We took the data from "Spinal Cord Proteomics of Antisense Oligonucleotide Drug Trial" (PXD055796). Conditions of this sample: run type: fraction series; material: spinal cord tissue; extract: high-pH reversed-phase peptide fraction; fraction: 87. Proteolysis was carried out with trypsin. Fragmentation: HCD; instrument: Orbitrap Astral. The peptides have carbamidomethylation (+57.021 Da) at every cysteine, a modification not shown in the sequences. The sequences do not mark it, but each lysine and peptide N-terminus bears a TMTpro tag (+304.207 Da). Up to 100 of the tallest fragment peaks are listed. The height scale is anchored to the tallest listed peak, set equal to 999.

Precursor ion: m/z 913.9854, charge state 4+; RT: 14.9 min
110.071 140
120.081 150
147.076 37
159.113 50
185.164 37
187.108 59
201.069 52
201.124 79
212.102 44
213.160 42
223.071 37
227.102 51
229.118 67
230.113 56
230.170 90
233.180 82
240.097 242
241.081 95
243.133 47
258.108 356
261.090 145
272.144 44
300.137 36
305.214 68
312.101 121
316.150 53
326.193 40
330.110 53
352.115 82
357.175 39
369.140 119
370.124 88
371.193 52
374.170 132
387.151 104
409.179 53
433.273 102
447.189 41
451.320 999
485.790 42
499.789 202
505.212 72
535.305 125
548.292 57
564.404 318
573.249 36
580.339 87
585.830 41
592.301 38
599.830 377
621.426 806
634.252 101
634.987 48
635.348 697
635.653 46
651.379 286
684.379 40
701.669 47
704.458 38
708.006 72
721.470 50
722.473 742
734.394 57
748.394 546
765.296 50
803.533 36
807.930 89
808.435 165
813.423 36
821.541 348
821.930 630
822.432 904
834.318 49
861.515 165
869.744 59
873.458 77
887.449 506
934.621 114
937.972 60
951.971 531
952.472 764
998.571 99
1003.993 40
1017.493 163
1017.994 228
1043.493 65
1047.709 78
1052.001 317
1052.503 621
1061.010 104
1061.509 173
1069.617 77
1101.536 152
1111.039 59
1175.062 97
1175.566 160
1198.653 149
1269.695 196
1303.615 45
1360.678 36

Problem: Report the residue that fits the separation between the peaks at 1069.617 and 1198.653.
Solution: Gap: 129.036 | Match: glutamate (E) | Residue mass: 129.043

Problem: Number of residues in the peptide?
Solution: Number of residues: 27.

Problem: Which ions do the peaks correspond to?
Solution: 110.071 (H immonium), 120.081 (F immonium), 159.113 (int SV-28), 185.164 (int LV-28), 187.108 (int SV), 201.124 (int VT), 213.160 (int LV), 227.102 (int PE), 229.118 (int VE), 230.113 (int EQ-28), 240.097 (int EQ-18), 243.133 (int EI), 258.108 (int EQ), 261.090 (int ME), 305.214 (tag ion), 316.150 (int SVE), 357.175 (int VEQ), 369.140 (int EQE-18), 371.193 (int QEI), 374.170 (int PEF), 387.151 (int EQE), 433.273 (b1), 447.189 (int EMSV), 451.320 (y1), 499.789 (b6^2), 505.212 (int PEFM), 535.305 (b7^2), 564.404 (y2), 580.339 (b2), 599.830 (b8^2), 621.426 (y3), 634.252 (int PEFME), 635.348 (b9^2), 651.379 (b3), 704.458 (y4-18), 722.473 (y4), 748.394 (b11^2), 765.296 (int PEFMEM), 803.533 (y5-18), 813.423 (b12-17^2), 821.541 (y5), 821.930 (b12^2), 822.432 (b12^2 M+1), 861.515 (b5), 887.449 (b13^2), 934.621 (y6), 951.971 (b14^2), 952.472 (b14^2 M+1), 998.571 (b6), 1017.493 (b15^2), 1017.994 (b15^2 M+1), 1047.709 (y7), 1052.001 (b16-18^2), 1052.503 (b16-17^2), 1061.010 (b16^2), 1061.509 (b16^2 M+1), 1069.617 (b7), 1101.536 (b17-18^2), 1175.062 (b18^2), 1175.566 (b18^2 M+1), 1198.653 (b8), 1269.695 (b9), 1303.615 (b20^2)

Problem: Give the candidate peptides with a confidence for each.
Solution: {"QFAPIHAEAPEFMEMSVEQEILVTGIK": "99%"}